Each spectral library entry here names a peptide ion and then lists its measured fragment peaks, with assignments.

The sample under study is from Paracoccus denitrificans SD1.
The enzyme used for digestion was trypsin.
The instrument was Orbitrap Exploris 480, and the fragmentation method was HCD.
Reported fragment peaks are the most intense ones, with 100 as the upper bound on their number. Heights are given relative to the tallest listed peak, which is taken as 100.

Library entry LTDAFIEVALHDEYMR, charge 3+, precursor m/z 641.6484
755.467 (100.0); 1034.471 (85.4) "y8"; 850.350 (77.4) "y6"; 482.308 (73.3); 187.144 (67.6) "a2"
1262.586 (66.7) "y10"; 228.134 (62.7); 1105.709 (57.0); 963.437 (49.4) "y7"; 1133.539 (44.0) "y9"
334.140 (43.6) "int(DAF)"; 688.328 (39.7); 1242.763 (37.7); 215.139 (37.5) "b2"; 621.888 (36.6)
854.903 (35.8) "y14^2"; 142.123 (35.5); 723.455 (34.6); 713.292 (32.0) "y5"; 935.604 (31.4)
631.795 (30.8) "y10^2"; 183.113 (30.3); 848.494 (28.9); 762.371 (28.7) "y12^2 M+1"; 288.118 (27.9) "int(TDA)"
175.119 (27.1) "y1"; 822.517 (25.3); 595.393 (25.1); 761.874 (25.0) "y12^2"; 905.521 (24.9)
425.679 (24.8) "y6^2"; 211.108 (24.0); 567.274 (22.5) "y9^2"; 233.164 (22.0) "int(FI-28)"; 330.165 (21.8) "b3"
598.267 (21.2) "y4"; 1375.678 (20.5) "y11"; 197.129 (18.3) "b2-18"; 217.081 (17.9) "int(TD)"; 152.107 (17.8)
797.390 (16.6) "y13^2"; 517.740 (16.1) "y8^2"; 622.796 (16.0) "y10-18^2"; 390.203 (15.1) "int(FIE)"; 312.155 (14.7) "b3-18"
243.134 (14.6) "int(IE)"; 435.186 (14.4) "int(TDAF)"; 272.171 (13.6); 447.224 (13.4) "int(DAFI)"; 169.097 (13.4)
1048.685 (13.2); 136.075 (12.7) "imm(Y)"; 219.113 (12.4) "int(AF)"; 576.263 (12.4); 200.139 (12.2)
261.159 (12.2) "int(FI)"; 186.087 (12.1); 813.479 (11.7); 301.114 (11.6); 268.165 (11.4)
401.204 (11.4) "b4"; 905.919 (11.2); 187.071 (11.2) "int(DA)"; 169.133 (10.7); 254.149 (10.6)
300.156 (10.5) "int(EVA)"; 548.270 (10.4) "b5"; 812.979 (10.2); 575.327 (9.9); 461.240 (9.7) "int(AFIE)"
355.160 (9.4); 405.224 (9.3); 342.202 (9.2) "int(IEV)"; 1101.604 (9.0); 469.217 (8.9) "y3"
284.124 (8.8); 671.922 (8.7); 915.539 (8.6); 407.193 (8.4); 675.336 (8.3)
397.169 (8.1); 185.129 (7.3) "int(AL)"; 414.196 (5.4); 147.113 (5.3); 159.091 (5.1)
255.146 (4.9); 183.150 (4.9); 325.186 (4.8); 482.235 (4.8); 191.118 (4.7) "int(AF-28)"
157.133 (4.7) "int(AL-28)"; 988.515 (4.6); 454.229 (4.6); 746.953 (4.6); 201.123 (4.4)
263.103 (4.4); 158.092 (4.3) "y1-17"; 834.492 (4.3); 805.915 (4.2); 547.338 (4.2)
Match confidence: almost certain

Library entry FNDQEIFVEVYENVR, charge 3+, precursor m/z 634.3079
680.335 (100.0) "y5"; 908.446 (61.0) "y7"; 779.404 (54.7) "y6"; 517.273 (39.4) "y4"; 136.076 (22.6) "imm(Y)"
388.230 (21.9) "y3"; 747.331 (20.1) "b6"; 1007.515 (17.6) "y8"; 229.118 (14.4) "int(VE)"; 894.399 (13.7) "b7"
175.119 (12.5) "y1"; 201.123 (10.0) "int(VE-28)"; 730.305 (9.7) "b6-17"; 219.149 (9.6) "int(FV-28)"; 890.436 (9.5) "y7-18"
877.374 (8.8) "b7-17"; 605.340 (8.7); 340.671 (7.7) "y5^2"; 1154.587 (6.7) "y9"; 617.221 (6.6) "b5-17"
373.134 (6.4) "int(DQE)"; 247.144 (6.3) "int(FV)"; 487.176 (6.2) "int(NDQE)"; 371.198 (5.9); 183.113 (5.3)
377.146 (5.2) "b3"; 505.202 (5.2) "b4"; 376.186 (4.5) "int(FVE)"; 235.144 (4.5); 262.118 (4.3) "b2"
993.468 (3.8) "b8"; 719.343 (3.7); 293.113 (3.6) "int(YE)"; 663.309 (3.6) "y5-17"; 244.093 (3.6) "int(DQ)"
486.221 (3.6) "int(DQEI)"; 407.155 (3.5) "int(YEN)"; 702.312 (3.5); 274.187 (3.5) "y2"; 265.118 (3.3) "int(YE-28)"
876.387 (3.2) "b7-18"; 849.374 (3.2); 390.202 (3.1) "y6^2"; 616.233 (3.0) "b5-18"; 713.283 (3.0)
258.109 (3.0) "int(QE)"; 600.276 (3.0); 499.260 (3.0) "y4-18"; 976.440 (2.9) "b8-17"; 358.137 (2.9) "int(NDQ)"
1122.504 (2.8) "b9"; 729.328 (2.8); 866.407 (2.7) "a7"; 501.234 (2.7); 781.311 (2.6)
394.171 (2.6); 447.703 (2.6); 1123.521 (2.5); 506.216 (2.5); 994.458 (2.4)
589.221 (2.4); 860.344 (2.4); 601.264 (2.3); 470.152 (2.3); 500.253 (2.3)
354.168 (2.3); 764.291 (2.3); 245.093 (2.3) "b2-17"; 736.290 (2.2); 217.097 (2.2)
313.707 (2.2); 374.174 (2.1); 331.665 (2.0) "y5-18^2"; 583.238 (1.9); 712.292 (1.9)
600.191 (1.7); 859.363 (1.7); 214.118 (1.6) "int(NV)"; 606.251 (1.6); 372.192 (1.6)
863.360 (1.6); 662.327 (1.5) "y5-18"; 261.159 (1.5) "int(IF)"; 233.163 (1.5) "int(IF-28)"; 763.301 (1.5)
880.391 (1.5); 186.122 (1.5) "int(NV-28)"; 356.108 (1.4); 257.158 (1.4) "y2-17"; 211.106 (1.4) "int(VE-18)"
360.169 (1.4); 685.279 (1.4); 599.213 (1.3); 637.299 (1.3); 360.117 (1.3) "b3-17"
158.091 (1.3) "y1-17"; 524.212 (1.3); 1105.484 (1.3) "b9-17"; 572.195 (1.3); 230.119 (1.3)
Match confidence: almost certain